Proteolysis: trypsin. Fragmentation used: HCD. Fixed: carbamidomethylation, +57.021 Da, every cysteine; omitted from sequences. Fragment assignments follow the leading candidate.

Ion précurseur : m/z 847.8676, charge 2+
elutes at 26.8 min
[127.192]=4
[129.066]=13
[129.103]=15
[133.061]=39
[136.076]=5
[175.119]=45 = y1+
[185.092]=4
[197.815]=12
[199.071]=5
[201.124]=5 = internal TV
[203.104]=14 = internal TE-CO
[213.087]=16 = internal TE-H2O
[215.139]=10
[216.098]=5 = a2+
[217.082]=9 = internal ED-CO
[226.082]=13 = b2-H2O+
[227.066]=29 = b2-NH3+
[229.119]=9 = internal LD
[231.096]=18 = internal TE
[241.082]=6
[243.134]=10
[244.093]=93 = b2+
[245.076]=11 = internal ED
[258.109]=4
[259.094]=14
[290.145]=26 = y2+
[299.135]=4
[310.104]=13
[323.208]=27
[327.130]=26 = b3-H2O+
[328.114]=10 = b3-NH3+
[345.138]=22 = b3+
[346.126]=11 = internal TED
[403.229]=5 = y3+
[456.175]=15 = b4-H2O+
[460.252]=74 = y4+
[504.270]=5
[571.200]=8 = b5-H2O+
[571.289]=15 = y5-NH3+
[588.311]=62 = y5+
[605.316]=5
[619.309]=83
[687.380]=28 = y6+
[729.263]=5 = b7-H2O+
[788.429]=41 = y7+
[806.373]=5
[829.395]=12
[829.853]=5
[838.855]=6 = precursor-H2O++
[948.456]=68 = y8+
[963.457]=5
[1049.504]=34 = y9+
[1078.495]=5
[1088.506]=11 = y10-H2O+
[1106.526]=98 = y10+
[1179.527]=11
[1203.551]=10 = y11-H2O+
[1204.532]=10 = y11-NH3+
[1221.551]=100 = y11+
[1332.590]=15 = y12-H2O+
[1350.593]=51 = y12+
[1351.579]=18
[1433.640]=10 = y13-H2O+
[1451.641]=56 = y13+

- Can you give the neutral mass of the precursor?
  It is 1693.721 Da, since (m/z − 1.00728) × 2 gives that value.

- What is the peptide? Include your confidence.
  #1 DQTEDGTCTVQGLDR (very high)

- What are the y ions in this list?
  y1, y2, y3, y4, y5, y6, y7, y8, y9, y10, y11, y12 and y13.